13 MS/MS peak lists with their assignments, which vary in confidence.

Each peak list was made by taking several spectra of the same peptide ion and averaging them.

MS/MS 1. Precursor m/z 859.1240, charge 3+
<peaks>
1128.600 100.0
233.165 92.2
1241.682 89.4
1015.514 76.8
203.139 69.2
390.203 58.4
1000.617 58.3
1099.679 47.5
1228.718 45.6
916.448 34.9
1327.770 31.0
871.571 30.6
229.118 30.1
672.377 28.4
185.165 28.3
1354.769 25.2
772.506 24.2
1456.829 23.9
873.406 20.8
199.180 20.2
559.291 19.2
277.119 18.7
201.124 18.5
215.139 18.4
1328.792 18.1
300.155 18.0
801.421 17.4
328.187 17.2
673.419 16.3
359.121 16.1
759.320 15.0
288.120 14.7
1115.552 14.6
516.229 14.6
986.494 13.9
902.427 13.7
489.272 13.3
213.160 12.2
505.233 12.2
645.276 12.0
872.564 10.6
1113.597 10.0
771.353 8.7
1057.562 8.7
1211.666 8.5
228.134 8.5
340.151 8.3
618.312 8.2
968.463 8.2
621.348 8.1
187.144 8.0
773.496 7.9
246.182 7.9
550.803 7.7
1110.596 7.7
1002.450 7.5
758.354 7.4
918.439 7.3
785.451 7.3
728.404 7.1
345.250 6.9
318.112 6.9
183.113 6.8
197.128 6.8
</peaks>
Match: LKDMALEDVLIITGELDENLFLA (prob. 99%)
Protein's organism: Escherichia coli | Order not shown by the fragments: L1-A5, G14-L20, L22-A23
Assignments: 203.139 = y2; 288.120 = int. TGE; 300.155 = int. GEL; 318.112 = int. DMA; 328.187 = int. DVL; 359.121 = int. DEN; 559.291 = b5; 621.348 = b11++; 672.377 = b6; 728.404 = b13++; 801.421 = b7; 916.448 = b8; 1015.514 = b9; 1110.596 = b10-H2O; 1113.597 = b20++; 1128.600 = b10; 1241.682 = b11; 1354.769 = b12

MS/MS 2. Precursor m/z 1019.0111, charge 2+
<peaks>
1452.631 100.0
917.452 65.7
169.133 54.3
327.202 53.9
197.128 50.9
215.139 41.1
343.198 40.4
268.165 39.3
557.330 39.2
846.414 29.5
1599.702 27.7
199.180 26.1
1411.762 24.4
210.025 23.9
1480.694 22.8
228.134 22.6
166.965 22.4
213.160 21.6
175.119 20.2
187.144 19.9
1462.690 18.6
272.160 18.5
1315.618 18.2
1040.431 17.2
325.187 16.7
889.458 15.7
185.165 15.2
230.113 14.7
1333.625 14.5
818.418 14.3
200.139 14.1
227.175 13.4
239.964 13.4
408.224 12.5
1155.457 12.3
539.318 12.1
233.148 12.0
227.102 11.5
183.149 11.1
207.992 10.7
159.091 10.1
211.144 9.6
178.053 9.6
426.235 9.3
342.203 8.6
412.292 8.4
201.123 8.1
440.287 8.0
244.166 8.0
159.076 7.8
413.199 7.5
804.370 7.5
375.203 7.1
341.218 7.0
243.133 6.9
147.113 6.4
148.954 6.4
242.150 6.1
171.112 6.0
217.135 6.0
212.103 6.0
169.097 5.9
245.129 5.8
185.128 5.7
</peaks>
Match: LIDYGFHAPTMSFPVAGTL (prob. 90%)
Protein's organism: Escherichia coli | Order not shown by the fragments: Y4-H7, P9-S12, P14-G17, T18-L19
Assignments: 199.180 = a2; 212.103 = int. AGT-H2O; 215.139 = y2-H2O; 227.175 = b2; 228.134 = int. VAG; 230.113 = int. AGT; 233.148 = y2; 268.165 = int. PVA; 272.160 = y3-H2O; 325.187 = int. PVAG; 342.203 = b3; 343.198 = y4-H2O; 413.199 = int. GFHA; 426.235 = int. PVAGT; 539.318 = y6-H2O; 557.330 = y6; 818.418 = a7; 846.414 = b7; 889.458 = a8; 917.452 = b8; 1315.618 = b12-H2O; 1333.625 = b12; 1462.690 = b13-H2O; 1480.694 = b13

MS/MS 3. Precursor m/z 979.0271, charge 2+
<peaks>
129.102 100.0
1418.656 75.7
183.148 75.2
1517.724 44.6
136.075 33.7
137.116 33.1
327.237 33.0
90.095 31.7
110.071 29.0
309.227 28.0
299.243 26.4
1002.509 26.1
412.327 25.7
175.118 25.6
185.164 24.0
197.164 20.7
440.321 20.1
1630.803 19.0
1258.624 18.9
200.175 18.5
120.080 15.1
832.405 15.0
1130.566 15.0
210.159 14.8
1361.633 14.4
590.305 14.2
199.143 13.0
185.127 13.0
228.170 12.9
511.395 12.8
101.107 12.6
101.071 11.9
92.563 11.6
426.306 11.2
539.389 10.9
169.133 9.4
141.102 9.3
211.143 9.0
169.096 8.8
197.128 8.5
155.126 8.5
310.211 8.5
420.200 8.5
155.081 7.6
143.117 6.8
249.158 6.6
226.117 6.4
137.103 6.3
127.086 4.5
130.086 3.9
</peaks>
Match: KVVIVGCGAQGLNQGLNMR (prob. 99%)
Protein's organism: Escherichia coli | Order not shown by the fragments: K1-V2, G8-A9, G11-L12, N13-Q14, G15-L16, N17-M18
Assignments: 101.071 = immonium Q; 101.107 = a1; 175.118 = y1; 199.143 = int. VV; 200.175 = a2; 210.159 = b2-H2O; 211.143 = b2-NH3; 228.170 = b2; 299.243 = a3; 309.227 = b3-H2O; 310.211 = b3-NH3; 327.237 = b3; 412.327 = a4; 420.200 = y3; 440.321 = b4; 511.395 = a5; 539.389 = b5; 590.305 = y5; 832.405 = y7; 1002.509 = y9; 1130.566 = y10; 1258.624 = y12; 1361.633 = y13; 1418.656 = y14; 1517.724 = y15; 1630.803 = y16

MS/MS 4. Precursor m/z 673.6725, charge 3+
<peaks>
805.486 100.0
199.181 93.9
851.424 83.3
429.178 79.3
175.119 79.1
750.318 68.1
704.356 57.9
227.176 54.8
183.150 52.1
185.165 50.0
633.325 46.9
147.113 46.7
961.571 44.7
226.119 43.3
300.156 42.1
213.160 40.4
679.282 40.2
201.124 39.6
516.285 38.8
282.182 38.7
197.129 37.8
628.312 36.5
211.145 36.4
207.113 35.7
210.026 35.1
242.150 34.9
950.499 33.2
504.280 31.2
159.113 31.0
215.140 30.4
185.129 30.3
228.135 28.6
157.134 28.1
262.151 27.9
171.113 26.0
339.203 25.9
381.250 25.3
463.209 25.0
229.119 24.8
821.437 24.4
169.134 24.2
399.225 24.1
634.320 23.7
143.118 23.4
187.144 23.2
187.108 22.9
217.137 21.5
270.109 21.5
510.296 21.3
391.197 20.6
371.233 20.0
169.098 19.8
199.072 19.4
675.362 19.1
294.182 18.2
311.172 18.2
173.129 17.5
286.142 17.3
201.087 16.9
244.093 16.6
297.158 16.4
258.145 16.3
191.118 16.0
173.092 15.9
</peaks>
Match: LADVIEENGQVFAELESR (prob. 99%)
Protein's organism: Escherichia coli | Order not shown by the fragments: L1-A2, I5-Q10
Assignments: 157.134 = a2; 175.119 = y1; 185.129 = b2; 262.151 = y2; 286.142 = int. ADV; 300.156 = b3; 371.233 = a4; 391.197 = y3; 399.225 = b4; 429.178 = int. ENGQ; 504.280 = y4; 633.325 = y5; 634.320 = y5 M+1; 704.356 = y6; 851.424 = y7; 950.499 = y8

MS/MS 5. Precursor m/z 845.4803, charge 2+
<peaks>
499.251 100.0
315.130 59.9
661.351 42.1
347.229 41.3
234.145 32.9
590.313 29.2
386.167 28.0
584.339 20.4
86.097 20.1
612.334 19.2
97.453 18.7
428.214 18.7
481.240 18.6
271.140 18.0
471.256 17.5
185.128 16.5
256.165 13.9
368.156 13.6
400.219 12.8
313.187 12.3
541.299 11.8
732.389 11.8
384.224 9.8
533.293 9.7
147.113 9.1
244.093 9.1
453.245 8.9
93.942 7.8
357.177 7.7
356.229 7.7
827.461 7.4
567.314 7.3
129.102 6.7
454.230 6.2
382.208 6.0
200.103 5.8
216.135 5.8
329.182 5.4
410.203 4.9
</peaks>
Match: LANAVGIGAVKYADLSK (prob. 90%)
Protein's organism: Escherichia coli | Order not shown by the fragments: L1-A2, N3-Y12, A13-D14
Assignments: 86.097 = immonium L/I; 129.102 = y1-H2O; 147.113 = y1; 185.128 = b2; 216.135 = y2-H2O; 234.145 = y2; 347.229 = y3; 356.229 = int. GAVK; 533.293 = y5

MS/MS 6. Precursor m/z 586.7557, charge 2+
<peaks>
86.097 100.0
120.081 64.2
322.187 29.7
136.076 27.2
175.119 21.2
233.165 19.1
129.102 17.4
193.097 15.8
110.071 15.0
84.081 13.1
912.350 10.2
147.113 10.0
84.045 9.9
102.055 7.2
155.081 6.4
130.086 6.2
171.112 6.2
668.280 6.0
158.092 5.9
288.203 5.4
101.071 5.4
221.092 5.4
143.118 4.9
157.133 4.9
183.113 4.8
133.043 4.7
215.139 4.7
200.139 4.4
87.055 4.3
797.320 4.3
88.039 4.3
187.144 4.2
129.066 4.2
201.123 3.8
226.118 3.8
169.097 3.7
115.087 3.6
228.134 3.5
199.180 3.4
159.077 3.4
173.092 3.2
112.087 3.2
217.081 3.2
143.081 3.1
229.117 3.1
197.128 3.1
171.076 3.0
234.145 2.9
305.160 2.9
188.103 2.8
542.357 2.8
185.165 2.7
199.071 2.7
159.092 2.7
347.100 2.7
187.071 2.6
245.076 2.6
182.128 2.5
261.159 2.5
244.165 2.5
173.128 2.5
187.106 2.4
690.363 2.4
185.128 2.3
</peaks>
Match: LFN[+0.9840]EC[+57.0215]ADFR (prob. 99%)
Protein's organism: Escherichia coli | Order not shown by the fragments: L1-F2, C5-D7
Assignments: 84.045 = immonium E-H2O; 86.097 = immonium L/I; 88.039 = immonium D; 102.055 = immonium E; 112.087 = immonium R-NH3; 120.081 = immonium F; 133.043 = immonium C(cam); 158.092 = y1-NH3; 159.077 = int. AD-CO; 175.119 = y1; 187.071 = int. AD; 217.081 = int. N[+0.9840]E-CO; 233.165 = a2; 245.076 = int. N[+0.9840]E; 261.159 = b2; 305.160 = y2-NH3; 322.187 = y2; 347.100 = int. C[+57.0215]AD; 668.280 = y5; 797.320 = y6; 912.350 = y7

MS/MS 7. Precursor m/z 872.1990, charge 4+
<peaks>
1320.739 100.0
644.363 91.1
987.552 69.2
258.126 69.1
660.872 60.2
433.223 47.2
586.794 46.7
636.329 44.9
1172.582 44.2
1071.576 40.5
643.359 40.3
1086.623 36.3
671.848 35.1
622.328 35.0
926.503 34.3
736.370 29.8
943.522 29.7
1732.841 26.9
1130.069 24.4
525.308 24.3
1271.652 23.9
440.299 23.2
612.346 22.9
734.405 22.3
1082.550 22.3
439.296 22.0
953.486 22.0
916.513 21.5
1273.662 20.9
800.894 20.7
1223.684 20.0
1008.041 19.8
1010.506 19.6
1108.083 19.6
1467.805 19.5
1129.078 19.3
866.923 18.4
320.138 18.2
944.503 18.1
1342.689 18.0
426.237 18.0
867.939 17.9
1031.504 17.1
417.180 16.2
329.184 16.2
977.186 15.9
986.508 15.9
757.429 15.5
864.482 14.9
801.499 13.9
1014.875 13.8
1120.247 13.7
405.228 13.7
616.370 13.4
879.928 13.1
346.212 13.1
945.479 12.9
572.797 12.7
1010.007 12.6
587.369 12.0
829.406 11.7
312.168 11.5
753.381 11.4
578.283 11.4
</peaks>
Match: KLFDRYYGEVAEEGTFLFPHVADTLGALQAK (prob. 99%)
Protein's organism: Escherichia coli | Order not shown by the fragments: K1-Y7, G8-E9, F16-L17, D23-L28, Q29-K31
Assignments: 329.184 = y3-NH3; 346.212 = y3; 405.228 = int. PHVA; 578.283 = b9-NH3++; 586.794 = b9++; 612.346 = y12++; 636.329 = b10++; 643.359 = b5-NH3; 660.872 = y13++; 671.848 = b11++; 734.405 = y14++; 736.370 = b12++; 800.894 = b13++; 829.406 = b14++; 864.482 = y16++; 879.928 = b15++; 916.513 = y9; 943.522 = y18++; 986.508 = b7; 987.552 = y10; 1008.041 = y19++; 1010.007 = b17++; 1010.506 = b17++ M+1; 1086.623 = y11; 1108.083 = y21++; 1172.582 = b9; 1223.684 = y12; 1271.652 = b10; 1320.739 = y13; 1342.689 = b11; 1467.805 = y14

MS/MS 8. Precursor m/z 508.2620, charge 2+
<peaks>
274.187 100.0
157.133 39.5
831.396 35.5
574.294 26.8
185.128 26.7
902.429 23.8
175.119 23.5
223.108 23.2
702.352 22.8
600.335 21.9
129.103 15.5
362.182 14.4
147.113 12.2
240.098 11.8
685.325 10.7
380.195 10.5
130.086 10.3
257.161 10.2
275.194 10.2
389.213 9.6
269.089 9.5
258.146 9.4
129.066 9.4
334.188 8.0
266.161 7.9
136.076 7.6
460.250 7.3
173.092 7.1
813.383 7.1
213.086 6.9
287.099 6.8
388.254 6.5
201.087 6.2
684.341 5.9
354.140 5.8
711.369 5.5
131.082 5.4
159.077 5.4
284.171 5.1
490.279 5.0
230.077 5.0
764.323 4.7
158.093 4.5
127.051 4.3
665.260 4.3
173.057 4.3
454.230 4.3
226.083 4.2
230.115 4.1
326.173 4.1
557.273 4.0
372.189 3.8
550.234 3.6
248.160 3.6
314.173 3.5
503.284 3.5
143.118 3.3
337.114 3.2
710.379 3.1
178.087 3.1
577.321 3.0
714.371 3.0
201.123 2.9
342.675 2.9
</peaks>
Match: LAEQNADVR (prob. 99%)
Protein's organism: Escherichia coli | Order not shown by the fragments: none
Assignments: 157.133 = a2; 158.093 = y1-NH3; 173.092 = int. AE-CO; 175.119 = y1; 185.128 = b2; 201.087 = int. AE; 257.161 = y2-NH3; 274.187 = y2; 275.194 = y2 M+1; 314.173 = b3; 342.675 = y6-H2O++; 372.189 = y3-NH3; 389.213 = y3; 460.250 = y4; 557.273 = y5-NH3; 574.294 = y5; 684.341 = y6-H2O; 685.325 = y6-NH3; 702.352 = y6; 813.383 = y7-H2O; 831.396 = y7; 902.429 = y8

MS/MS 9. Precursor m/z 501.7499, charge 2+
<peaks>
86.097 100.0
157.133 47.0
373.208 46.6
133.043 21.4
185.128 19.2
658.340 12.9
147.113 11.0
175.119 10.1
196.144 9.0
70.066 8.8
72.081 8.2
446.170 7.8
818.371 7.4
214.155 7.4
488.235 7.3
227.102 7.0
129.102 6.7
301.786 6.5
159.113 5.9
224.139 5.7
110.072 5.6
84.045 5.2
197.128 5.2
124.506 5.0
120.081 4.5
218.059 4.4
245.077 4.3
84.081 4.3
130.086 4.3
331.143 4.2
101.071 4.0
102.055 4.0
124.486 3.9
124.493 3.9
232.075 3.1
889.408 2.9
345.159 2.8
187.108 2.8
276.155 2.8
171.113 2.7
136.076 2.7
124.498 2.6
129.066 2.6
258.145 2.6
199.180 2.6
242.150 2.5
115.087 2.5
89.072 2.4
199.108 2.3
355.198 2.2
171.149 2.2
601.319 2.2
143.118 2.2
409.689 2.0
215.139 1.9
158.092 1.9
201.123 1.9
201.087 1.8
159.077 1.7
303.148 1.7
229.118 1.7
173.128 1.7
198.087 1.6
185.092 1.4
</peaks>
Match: LAC[+57.0215]GIDPEK (prob. 99%)
Protein's organism: Escherichia coli | Order not shown by the fragments: none
Assignments: 70.066 = immonium P; 84.045 = immonium E-H2O; 84.081 = immonium K-NH3; 86.097 = immonium L/I; 102.055 = immonium E; 129.102 = y1-H2O; 130.086 = y1-NH3; 133.043 = immonium C(cam); 143.118 = int. GI-CO; 147.113 = y1; 157.133 = a2; 171.113 = int. GI; 185.128 = b2; 199.108 = int. PE-CO; 201.123 = int. ID-CO; 218.059 = int. C[+57.0215]G; 227.102 = int. PE; 229.118 = int. ID; 232.075 = int. AC[+57.0215]; 258.145 = y2-H2O; 276.155 = y2; 331.143 = int. C[+57.0215]GI; 345.159 = b3; 355.198 = y3-H2O; 373.208 = y3; 409.689 = y7++; 446.170 = int. C[+57.0215]GID; 488.235 = y4; 601.319 = y5; 658.340 = y6; 818.371 = y7; 889.408 = y8

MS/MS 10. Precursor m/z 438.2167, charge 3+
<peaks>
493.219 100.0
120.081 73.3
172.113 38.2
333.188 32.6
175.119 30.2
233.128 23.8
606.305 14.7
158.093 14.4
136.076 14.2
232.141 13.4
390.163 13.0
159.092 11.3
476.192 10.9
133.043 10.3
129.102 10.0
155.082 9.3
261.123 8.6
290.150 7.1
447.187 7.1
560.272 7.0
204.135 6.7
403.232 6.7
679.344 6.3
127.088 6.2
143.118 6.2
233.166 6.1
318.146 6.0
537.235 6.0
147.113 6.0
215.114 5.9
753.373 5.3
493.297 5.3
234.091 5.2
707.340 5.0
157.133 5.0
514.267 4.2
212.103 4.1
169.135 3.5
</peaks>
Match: LGPYEFIC[+57.0215]TGR (prob. 99%)
Order not shown by the fragments: L1-E5
Assignments: 120.081 = immonium F; 127.088 = int. GP-CO; 133.043 = immonium C(cam); 136.076 = immonium Y; 143.118 = a2; 155.082 = int. GP; 158.093 = y1-NH3; 175.119 = y1; 215.114 = y2-NH3; 232.141 = y2; 233.128 = int. PY-CO; 261.123 = int. PY; 318.146 = int. GPY; 333.188 = y3; 390.163 = int. PYE; 447.187 = int. GPYE; 476.192 = y4-NH3; 493.219 = y4; 537.235 = int. PYEF; 560.272 = b5; 606.305 = y5; 679.344 = a6; 707.340 = b6; 753.373 = y6

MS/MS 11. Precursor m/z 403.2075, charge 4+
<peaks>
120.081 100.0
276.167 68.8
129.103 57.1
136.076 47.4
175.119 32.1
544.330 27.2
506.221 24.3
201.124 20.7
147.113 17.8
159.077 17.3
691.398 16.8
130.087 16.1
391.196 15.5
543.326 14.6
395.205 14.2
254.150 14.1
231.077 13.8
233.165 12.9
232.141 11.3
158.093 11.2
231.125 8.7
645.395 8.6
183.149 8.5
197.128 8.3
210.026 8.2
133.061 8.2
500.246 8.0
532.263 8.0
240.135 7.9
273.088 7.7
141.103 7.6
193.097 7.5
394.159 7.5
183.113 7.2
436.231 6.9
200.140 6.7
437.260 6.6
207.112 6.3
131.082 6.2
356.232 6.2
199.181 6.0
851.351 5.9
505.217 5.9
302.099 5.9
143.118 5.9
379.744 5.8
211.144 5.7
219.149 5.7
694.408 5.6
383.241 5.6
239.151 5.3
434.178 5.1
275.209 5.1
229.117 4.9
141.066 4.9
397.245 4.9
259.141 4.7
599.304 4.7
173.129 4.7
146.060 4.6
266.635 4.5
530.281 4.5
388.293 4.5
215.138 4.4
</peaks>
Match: no confident match

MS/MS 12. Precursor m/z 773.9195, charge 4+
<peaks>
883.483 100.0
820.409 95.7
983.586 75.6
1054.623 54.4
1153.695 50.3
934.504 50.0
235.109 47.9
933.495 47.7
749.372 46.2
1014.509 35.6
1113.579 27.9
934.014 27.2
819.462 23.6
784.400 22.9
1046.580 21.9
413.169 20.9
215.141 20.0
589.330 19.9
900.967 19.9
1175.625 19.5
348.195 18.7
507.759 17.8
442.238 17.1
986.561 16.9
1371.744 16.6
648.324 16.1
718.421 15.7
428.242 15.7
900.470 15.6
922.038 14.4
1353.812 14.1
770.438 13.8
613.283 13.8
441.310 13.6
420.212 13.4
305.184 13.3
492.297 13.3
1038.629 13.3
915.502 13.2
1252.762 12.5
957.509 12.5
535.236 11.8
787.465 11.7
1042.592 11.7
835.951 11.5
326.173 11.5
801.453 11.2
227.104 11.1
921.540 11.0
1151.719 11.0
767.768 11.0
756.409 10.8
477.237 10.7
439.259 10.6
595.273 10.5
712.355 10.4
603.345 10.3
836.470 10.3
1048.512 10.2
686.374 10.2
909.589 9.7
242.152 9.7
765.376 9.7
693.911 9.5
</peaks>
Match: LAGADKNNVMVITPEGETVVAPVALWNKR (prob. 99%)
Protein's organism: Escherichia coli | Order not shown by the fragments: L1-G3, A4-N8, P14-E15, G16-E17, P22-V23, A24-L25, W26-R29
Assignments: 215.141 = int. IT; 227.104 = int. PE; 242.152 = b3; 413.169 = int. PEGE; 442.238 = b9++; 492.297 = y8++; 507.759 = b10++; 589.330 = y16+++; 603.345 = y4; 613.283 = int. PEGETV; 756.409 = a8; 770.438 = y14++; 784.400 = b8; 787.465 = y6; 934.014 = y17++; 934.504 = y17++ M+1; 983.586 = y8; 1014.509 = b10; 1054.623 = y9; 1113.579 = b11; 1153.695 = y10; 1252.762 = y11; 1353.812 = y12

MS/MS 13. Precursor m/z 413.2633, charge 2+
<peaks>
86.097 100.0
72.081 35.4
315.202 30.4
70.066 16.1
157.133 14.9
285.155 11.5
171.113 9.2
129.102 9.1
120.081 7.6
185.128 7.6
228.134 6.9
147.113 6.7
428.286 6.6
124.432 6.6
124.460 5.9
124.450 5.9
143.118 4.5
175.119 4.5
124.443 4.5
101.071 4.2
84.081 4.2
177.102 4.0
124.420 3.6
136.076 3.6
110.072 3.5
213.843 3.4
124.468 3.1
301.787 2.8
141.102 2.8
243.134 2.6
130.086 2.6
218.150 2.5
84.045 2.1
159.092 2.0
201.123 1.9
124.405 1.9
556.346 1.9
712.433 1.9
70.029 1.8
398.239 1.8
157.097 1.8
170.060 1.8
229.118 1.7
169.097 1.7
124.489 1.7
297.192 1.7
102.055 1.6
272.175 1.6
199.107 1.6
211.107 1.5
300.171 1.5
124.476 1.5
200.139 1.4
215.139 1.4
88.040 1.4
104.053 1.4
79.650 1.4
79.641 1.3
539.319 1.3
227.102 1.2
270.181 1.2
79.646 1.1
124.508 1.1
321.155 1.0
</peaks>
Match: LGVQLPAK (prob. 99%)
Order not shown by the fragments: none
Assignments: 70.066 = immonium P; 72.081 = immonium V; 84.045 = immonium Q-NH3; 84.081 = immonium K-NH3; 86.097 = immonium L/I; 101.071 = immonium Q; 129.102 = y1-H2O; 130.086 = y1-NH3; 141.102 = int. PA-CO; 143.118 = a2; 147.113 = y1; 157.097 = int. GV; 169.097 = int. PA; 171.113 = b2; 200.139 = y2-H2O; 201.123 = y2-NH3; 218.150 = y2; 228.134 = int. VQ; 270.181 = b3; 285.155 = int. GVQ; 297.192 = y3-H2O; 315.202 = y3; 398.239 = b4; 428.286 = y4; 539.319 = y5-NH3; 556.346 = y5; 712.433 = y7

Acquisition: Species of origin: Escherichia coli. For these spectra the fragmentation method was HCD.